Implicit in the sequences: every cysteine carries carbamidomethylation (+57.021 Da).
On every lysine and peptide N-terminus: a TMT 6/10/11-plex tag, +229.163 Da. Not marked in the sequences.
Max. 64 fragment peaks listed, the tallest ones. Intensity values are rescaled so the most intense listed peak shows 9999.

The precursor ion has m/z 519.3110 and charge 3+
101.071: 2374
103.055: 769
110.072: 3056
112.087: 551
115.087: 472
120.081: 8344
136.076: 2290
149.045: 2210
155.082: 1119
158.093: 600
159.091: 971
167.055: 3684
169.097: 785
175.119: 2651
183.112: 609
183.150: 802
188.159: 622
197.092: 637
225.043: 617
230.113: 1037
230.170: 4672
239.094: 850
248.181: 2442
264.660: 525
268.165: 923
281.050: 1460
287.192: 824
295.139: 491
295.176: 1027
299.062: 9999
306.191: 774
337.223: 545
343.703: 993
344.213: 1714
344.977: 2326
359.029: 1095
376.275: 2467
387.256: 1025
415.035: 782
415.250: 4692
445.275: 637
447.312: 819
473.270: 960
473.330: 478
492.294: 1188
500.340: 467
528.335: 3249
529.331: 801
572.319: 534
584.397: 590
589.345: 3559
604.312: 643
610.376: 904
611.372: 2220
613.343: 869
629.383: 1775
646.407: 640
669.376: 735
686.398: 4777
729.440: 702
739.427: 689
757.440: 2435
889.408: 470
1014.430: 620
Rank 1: NALTQLPPGLFR (99%)
Chemical formula: C69[13C]4H119N18[15N]O18
Mass error: +1.7 ppm
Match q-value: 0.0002
Fragment matches: [(175.12, "y1"), (492.29, "y4"), (589.35, "y5"), (295.18, "y5^2"), (686.40, "y6"), (343.70, "y6^2"), (344.21, "b1"), (415.25, "b2"), (528.34, "b3"), (629.38, "b4"), (757.44, "b5"), (158.09, "y1-NH3"), (572.32, "y5-NH3"), (669.38, "y6-NH3"), (611.37, "b4-H2O"), (739.43, "b5-H2O"), (387.26, "a2"), (500.34, "a3"), (155.08, "int PG"), (230.11, "int TQ"), (268.17, "int PGL"), (101.07, "imm Q"), (112.09, "imm R-NH3"), (120.08, "imm F"), (230.17, "intact tag")]

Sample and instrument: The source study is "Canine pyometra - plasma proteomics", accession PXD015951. The sample material stems from Canis lupus familiaris. Sample details: material: blood plasma. The protein sample was treated with trypsin for digestion. The measurements were made on Q Exactive Plus.